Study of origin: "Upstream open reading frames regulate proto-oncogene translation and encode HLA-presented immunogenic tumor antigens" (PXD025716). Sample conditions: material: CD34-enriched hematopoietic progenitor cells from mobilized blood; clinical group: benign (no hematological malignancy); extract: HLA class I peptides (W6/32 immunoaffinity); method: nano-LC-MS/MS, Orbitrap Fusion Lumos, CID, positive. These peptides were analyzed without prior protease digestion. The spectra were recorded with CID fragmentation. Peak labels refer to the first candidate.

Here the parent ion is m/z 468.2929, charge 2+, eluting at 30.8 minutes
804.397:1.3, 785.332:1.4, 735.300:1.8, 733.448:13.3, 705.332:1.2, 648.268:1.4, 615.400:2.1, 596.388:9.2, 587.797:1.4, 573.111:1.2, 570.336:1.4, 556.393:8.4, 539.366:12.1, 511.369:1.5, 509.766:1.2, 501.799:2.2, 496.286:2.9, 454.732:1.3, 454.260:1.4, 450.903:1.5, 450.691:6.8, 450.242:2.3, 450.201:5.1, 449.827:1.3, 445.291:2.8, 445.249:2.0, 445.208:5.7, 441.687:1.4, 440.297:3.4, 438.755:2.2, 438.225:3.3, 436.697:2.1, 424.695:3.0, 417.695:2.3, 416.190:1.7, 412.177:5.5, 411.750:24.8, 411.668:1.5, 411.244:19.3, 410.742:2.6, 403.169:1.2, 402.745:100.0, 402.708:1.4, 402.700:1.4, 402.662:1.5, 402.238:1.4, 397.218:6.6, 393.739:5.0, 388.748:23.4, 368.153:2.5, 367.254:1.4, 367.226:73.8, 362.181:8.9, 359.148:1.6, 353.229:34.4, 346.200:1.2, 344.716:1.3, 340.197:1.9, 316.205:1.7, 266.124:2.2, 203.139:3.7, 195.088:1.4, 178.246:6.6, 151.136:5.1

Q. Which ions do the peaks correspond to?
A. 195.088 is internal GH, 203.139 is y2+, 266.124 is internal GHA, 340.197 is y3+, 367.226 is b7++, 393.739 is b8-H2O++, 397.218 is y4+, 402.745 is b8++, 440.297 is b4+, 496.286 is y5+, 511.369 is a5+, 539.366 is b5+, 596.388 is b6+, 733.448 is b7+

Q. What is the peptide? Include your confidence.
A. GRILVGHAL (high)

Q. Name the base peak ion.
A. m/z 402.745 is b8++: the first 8 residues (GRILVGHA), charge 2+.

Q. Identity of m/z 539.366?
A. m/z 539.366 = b5+; the first 5 residues (GRILV), charge 1+.

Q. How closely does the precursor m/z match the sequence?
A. The computed m/z is 468.2929; the error is therefore 0.0 ppm.

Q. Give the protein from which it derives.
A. RNA exonuclease 4 (REXO4, Q9GZR2), residues 320 to 328.